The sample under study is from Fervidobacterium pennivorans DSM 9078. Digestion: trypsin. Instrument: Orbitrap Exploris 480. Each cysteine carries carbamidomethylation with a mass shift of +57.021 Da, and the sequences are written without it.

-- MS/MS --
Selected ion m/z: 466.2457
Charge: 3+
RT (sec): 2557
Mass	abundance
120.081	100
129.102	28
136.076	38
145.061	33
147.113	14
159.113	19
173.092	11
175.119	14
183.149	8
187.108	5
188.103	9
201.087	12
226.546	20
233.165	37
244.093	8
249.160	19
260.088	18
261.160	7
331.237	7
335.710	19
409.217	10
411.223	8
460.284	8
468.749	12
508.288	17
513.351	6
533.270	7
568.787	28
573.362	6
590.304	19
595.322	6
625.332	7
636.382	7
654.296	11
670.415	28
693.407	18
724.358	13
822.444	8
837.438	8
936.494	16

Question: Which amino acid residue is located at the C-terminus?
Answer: The residue is arginine (R).

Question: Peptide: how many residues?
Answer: A total of 12 residues.

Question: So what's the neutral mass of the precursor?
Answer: Neutral mass: 1395.715 Da; formula: (m/z − 1.00728) × 3.

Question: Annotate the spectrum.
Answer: {"175.119": "y1 +R", "409.217": "y3 +FS", "508.288": "y4 +V", "636.382": "y5 +K", "693.407": "y6 +G", "822.444": "y7 +E", "936.494": "y8 +N", "468.749": "y8²⁺", "533.270": "y9²⁺ +E", "568.787": "y10²⁺ +A", "625.332": "y11²⁺ +L", "261.160": "b2 +FL", "233.165": "a2", "173.092": "internal AE-CO", "201.087": "internal AE", "244.093": "internal EN", "120.081": "immonium F"}

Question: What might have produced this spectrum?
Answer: FLAENEGKVFSR
P(correct): 0.99
Could also be: n/a
Probable second peptide in the scan: SGDPIEALK, 2+, precursor 465.25. Ions: b2 145.061, y1 147.113, b3 260.088, y3 331.237, y5 573.362, y6 670.415